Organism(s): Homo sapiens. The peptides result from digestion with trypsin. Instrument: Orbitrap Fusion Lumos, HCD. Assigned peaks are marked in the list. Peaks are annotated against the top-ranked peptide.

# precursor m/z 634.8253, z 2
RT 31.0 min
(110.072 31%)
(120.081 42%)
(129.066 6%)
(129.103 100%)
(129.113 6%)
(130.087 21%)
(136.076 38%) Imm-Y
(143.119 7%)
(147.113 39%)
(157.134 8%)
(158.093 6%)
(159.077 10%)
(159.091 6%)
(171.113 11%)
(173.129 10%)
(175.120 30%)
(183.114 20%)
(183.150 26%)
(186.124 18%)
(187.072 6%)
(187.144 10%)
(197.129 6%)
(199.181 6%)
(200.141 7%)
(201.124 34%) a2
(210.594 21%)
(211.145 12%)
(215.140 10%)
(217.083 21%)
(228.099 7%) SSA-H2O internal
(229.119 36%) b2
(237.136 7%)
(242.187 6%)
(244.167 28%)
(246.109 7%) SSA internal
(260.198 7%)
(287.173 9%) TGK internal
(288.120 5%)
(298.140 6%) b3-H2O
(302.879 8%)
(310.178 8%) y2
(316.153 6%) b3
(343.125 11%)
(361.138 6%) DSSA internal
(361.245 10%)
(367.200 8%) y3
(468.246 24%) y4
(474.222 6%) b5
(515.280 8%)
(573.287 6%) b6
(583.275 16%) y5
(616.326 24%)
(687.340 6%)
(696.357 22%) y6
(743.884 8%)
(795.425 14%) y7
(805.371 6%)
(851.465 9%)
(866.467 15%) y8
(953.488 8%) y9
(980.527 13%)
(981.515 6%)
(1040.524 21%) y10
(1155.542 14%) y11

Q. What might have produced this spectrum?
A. LDSSAVLDTGKY (confidence 99%)

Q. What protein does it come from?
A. Leucine-rich PPR motif-containing protein, mitochondrial (LRPPRC, P42704), residues 740 to 751.

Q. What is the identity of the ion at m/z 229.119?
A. m/z 229.119 is identified as b2, representing the first 2 residues (LD), charge 1+.

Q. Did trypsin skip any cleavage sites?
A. Yes: after K11 (1 in all).